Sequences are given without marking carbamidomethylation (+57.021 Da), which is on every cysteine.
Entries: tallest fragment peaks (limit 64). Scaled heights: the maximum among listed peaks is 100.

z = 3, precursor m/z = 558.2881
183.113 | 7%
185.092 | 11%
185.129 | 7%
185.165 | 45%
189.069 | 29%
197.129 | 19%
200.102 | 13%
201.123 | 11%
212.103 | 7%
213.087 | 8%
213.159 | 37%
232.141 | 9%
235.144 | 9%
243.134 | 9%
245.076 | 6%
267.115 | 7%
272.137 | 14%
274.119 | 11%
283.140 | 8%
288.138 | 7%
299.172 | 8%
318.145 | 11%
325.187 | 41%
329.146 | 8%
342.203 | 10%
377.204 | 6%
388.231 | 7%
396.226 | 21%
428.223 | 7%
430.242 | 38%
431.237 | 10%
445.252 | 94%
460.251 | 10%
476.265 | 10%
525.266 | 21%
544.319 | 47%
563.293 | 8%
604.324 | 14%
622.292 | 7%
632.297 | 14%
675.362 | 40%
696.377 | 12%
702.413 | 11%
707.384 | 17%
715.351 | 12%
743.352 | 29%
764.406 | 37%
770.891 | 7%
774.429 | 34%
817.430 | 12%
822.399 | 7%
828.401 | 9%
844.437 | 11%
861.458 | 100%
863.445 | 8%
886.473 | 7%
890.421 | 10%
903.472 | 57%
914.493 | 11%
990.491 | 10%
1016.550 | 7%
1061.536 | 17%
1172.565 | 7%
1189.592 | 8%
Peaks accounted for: 388.23 [y3], 445.25 [y4], 544.32 [y5], 707.38 [y6], 764.41 [y7], 861.46 [y8], 431.24 [y8 2+], 1061.54 [y10], 1189.59 [y11], 189.07 [b2], 288.14 [b3], 272.14 [y2-NH3], 428.22 [y4-NH3], 844.44 [y8-NH3], 1172.57 [y11-NH3], 299.17 [internal VQA], 318.15 [internal PGY], 325.19 [internal PVQ], 329.15 [internal QAE], 396.23 [internal PVQA], 525.27 [internal PVQAE]
Ranked matches:
#1 GMVPVQAEPGYVGVNR	99%
Chemical formula: C73H117N21O22S
Calculated mass: 1671.8403 Da
Intensity explained: 46%
Bonds covered: 10 of 15
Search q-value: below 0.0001
Protein match: Flagellar radial spoke protein (LMXM_13_0430, E9AP67)
Residues: 217-232
Measured neutral mass: 1671.842 Da
Stretches of unproven order: G1-M2, P4-V5, A7-E8, V14-R16

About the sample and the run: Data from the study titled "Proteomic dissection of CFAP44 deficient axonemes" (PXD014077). Taxonomy: Leishmania mexicana MHOM/GT/2001/U1103. The sample: strain: MHOM/GT/2001/U1103 Cas9 T7; material: flagellar skeletons (axonemes) of promastigotes; genotype: parental (Cas9 T7); extract: detergent- and salt-insoluble flagellar skeleton fraction. Proteolytic enzyme: trypsin. Precursors were fragmented using HCD; instrument: Q Exactive.